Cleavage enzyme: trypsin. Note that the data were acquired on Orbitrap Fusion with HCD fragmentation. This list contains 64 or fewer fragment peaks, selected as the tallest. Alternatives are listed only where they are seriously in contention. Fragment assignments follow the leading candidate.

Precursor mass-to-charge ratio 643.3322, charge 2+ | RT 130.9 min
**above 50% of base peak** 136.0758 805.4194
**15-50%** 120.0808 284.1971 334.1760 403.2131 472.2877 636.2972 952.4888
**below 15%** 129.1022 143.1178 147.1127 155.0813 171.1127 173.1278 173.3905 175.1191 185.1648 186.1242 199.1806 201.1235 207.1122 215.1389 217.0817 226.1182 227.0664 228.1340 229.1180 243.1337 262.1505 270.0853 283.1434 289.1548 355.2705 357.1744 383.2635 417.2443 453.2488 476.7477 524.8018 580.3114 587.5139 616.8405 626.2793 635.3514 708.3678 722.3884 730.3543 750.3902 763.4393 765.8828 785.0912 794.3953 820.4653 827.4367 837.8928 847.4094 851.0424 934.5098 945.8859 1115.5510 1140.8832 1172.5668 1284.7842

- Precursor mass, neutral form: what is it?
  1284.650 Da, obtained as 2 × (m/z − 1.00728).

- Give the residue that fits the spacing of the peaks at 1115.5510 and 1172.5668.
  Measured gap 57.0158 versus residue mass 57.0215: a match to glycine (G).

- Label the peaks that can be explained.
  175.1191 → y(1)
417.2443 → y(3)
580.3114 → y(4)
708.3678 → y(5)
805.4194 → y(6)
403.2131 → y(6)++
952.4888 → y(7)
476.7477 → y(7)++
1115.5510 → y(8)
1172.5668 → y(9)
171.1127 → b(2)
334.1760 → b(3)
143.1178 → a(2)
215.1389 → int(LE-CO)
226.1182 → int(PQ)
243.1337 → int(LE)
120.0808 → imm(F)
136.0758 → imm(Y)

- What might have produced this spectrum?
  LGYFPQYLER (prob. 99%)

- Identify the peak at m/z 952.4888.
  Identity of m/z 952.4888: y(7) - the last 7 residues (FPQYLER), charge 1+.

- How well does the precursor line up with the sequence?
  Using the theoretical m/z of 643.3324, one obtains an error of -0.3 ppm.

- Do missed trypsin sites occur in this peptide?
  No missed sites.